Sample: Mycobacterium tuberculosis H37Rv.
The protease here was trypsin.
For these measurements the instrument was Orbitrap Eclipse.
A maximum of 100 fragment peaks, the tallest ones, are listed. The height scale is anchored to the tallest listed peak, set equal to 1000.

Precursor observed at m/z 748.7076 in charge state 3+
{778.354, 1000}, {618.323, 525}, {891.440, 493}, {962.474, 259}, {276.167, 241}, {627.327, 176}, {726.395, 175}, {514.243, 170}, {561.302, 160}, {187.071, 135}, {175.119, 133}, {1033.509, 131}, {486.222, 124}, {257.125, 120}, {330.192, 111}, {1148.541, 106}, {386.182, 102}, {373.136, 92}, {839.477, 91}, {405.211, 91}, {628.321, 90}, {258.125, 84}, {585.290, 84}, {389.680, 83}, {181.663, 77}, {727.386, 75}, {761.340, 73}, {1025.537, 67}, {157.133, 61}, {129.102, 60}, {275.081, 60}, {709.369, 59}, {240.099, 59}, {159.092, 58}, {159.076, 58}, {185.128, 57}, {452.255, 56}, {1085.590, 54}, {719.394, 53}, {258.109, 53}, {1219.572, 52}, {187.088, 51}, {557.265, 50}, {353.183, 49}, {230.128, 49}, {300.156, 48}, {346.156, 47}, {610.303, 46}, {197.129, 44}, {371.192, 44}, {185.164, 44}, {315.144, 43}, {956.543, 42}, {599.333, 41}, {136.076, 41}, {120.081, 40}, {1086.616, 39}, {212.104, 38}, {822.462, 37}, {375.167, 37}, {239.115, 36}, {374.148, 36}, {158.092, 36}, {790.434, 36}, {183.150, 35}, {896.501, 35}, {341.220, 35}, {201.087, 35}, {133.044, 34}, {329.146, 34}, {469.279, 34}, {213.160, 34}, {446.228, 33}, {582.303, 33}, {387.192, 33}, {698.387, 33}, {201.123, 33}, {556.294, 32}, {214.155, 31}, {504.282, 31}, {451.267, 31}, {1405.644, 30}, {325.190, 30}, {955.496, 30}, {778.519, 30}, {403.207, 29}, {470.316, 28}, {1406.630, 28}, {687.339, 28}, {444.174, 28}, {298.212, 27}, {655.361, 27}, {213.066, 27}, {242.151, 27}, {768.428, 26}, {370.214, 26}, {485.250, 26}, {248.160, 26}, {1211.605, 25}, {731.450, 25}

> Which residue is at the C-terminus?
Arginine, R.

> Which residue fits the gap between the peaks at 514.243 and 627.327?
Difference 113.084, in line with leucine or isoleucine (L/I) (residue mass 113.084).

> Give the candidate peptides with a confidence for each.
1) AWQQIVLGEADAAIC[Carbamidomethyl]GGVETR: 99%

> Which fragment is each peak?
133.044 -> C(cam) immonium | 157.133 -> AI-CO internal | 158.092 -> y1-NH3 | 159.076 -> GE-CO internal | 159.092 -> W immonium | 175.119 -> y1 | 185.128 -> AI internal | 185.164 -> IV-CO internal | 187.071 -> GE internal | 201.087 -> EA internal | 213.160 -> IV internal | 214.155 -> QI-CO internal | 230.128 -> a2 | 240.099 -> GEA-H2O internal | 242.151 -> QI internal | 257.125 -> QQ internal | 258.109 -> GEA internal | 258.125 -> b2 | 275.081 -> C[Carbamidomethyl]GG internal | 276.167 -> y2 | 300.156 -> LGE internal | 315.144 -> WQ internal | 329.146 -> ADAA internal | 341.220 -> QIV internal | 371.192 -> LGEA internal | 373.136 -> GEAD internal | 374.148 -> C[Carbamidomethyl]GGV internal | 386.182 -> b3 | 387.192 -> GVET internal | 389.680 -> y7++ | 405.211 -> y3 | 446.228 -> y8++ | 469.279 -> QQIV internal | 504.282 -> y4 | 514.243 -> b4 | 561.302 -> y5 | 599.333 -> a5 | 610.303 -> b5-NH3 | 618.323 -> y6 | 627.327 -> b5 | 709.369 -> b6-NH3 | 726.395 -> b6 | 778.354 -> y7 | 822.462 -> b7-NH3 | 839.477 -> b7 | 891.440 -> y8 | 896.501 -> b8 | 962.474 -> y9 | 1025.537 -> b9 | 1033.509 -> y10 | 1148.541 -> y11 | 1211.605 -> b11 | 1219.572 -> y12 | 1405.644 -> y14

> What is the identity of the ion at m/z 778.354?
Identity of m/z 778.354: y7 - the last 7 residues (CGGVETR), charge 1+.

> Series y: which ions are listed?
y1, y2, y3, y4, y5, y6, y7, y8, y9, y10, y11, y12 and y14.

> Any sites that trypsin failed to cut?
None were missed.